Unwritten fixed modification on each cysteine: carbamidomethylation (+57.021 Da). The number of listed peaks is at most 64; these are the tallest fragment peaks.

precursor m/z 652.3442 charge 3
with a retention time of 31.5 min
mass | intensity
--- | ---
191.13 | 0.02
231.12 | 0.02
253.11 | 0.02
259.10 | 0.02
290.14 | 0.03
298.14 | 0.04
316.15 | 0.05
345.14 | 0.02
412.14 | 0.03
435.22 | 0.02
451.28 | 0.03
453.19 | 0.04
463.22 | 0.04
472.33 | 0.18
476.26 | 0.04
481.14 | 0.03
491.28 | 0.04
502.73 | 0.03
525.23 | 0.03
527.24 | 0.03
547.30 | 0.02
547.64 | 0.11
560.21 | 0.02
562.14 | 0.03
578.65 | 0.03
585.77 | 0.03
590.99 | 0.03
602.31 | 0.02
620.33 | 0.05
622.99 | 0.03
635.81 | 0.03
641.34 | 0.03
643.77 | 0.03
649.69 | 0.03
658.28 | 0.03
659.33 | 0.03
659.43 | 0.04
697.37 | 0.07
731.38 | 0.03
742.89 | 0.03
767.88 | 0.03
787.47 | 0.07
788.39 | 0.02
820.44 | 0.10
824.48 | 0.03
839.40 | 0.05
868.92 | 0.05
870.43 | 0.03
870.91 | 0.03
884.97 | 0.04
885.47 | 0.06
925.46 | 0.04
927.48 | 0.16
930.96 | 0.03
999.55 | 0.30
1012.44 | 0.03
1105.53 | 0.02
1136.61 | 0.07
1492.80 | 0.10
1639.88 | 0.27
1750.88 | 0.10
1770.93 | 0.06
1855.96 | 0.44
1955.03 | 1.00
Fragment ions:
1955.03	precursor
1855.96	y16
999.55	y9
1639.88	y14
472.33	y4
820.44	y14 2+
1492.80	y13
1136.61	y10
697.37	y12 2+
787.47	y7
885.47	y8-NH3
316.15	b3
884.97	y15 2+
298.14	b3-H2O
463.22	b4
435.22	a4
547.30	y14 3+
Proposed peptides:
1. VSEFVEKHPDESVAILR (very high, 99%)
Modifications: none | Molecular formula: C87H139N23O28 | Calculated monoisotopic mass: 1954.0160 Da | Cleavages seen: 9 of 16 | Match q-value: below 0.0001 | Observed mass: 1954.011 Da | Order not fixed by the main ion series: E6-K7, P9-D10, E11-V13, A14-R17

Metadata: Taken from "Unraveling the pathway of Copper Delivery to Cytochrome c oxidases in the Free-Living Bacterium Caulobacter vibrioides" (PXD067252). Sample: Caulobacter vibrioides NA1000. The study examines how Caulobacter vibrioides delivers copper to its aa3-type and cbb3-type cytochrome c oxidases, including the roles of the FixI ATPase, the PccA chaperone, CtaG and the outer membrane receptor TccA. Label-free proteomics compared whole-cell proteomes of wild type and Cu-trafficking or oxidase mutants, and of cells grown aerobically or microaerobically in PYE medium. Experimental condition: strain: NA1000; material: whole cells. Protein digestion was performed with trypsin. Analysis was carried out on timsTOF Pro.